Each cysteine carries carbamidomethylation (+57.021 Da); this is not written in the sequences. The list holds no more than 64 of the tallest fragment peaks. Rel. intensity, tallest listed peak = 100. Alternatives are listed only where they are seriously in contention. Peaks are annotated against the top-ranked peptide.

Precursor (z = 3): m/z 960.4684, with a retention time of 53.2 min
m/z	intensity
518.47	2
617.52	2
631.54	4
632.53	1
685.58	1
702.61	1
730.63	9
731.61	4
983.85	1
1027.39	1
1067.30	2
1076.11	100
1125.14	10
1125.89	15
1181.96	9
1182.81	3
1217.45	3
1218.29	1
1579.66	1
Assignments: y20(2+) = 1125.14, y21(2+) +I = 1181.96, y22(2+) +A = 1217.45, b5 = 518.47, b6 +I = 631.54, b7 +V = 730.63, b11 = 1125.89, b6 M+1 = 632.53, b7 M+1 = 731.61
Putative IDs:
- GFELAIVPSPNQDNPLMDGYTTDKTR - high, 90%
Chemical formula: C125H195N33O43S; Precursor error: +0.9 ppm; Intensity explained: 33%; Bond coverage: 5 of 25; Protein: superoxide dismutase (MSD3, A8J3M8); Protein positions: 206-231; Organism: Chlamydomonas reinhardtii; Neutral mass: 2878.383 Da; Residues the ladder does not order: G1-L4, P8-N11, Q12-R26

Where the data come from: organism=Chlamydomonas reinhardtii. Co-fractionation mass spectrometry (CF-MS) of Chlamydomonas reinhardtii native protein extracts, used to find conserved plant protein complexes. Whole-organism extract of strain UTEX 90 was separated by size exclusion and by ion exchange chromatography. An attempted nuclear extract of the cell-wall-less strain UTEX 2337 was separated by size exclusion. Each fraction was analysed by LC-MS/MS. Sample conditions: run type: fraction series; material: whole cells; fraction: 50. Enzymatic digestion was performed using trypsin. Tandem mass spectra were obtained by CID. Expect fragment mass errors of up to 0.5 m/z.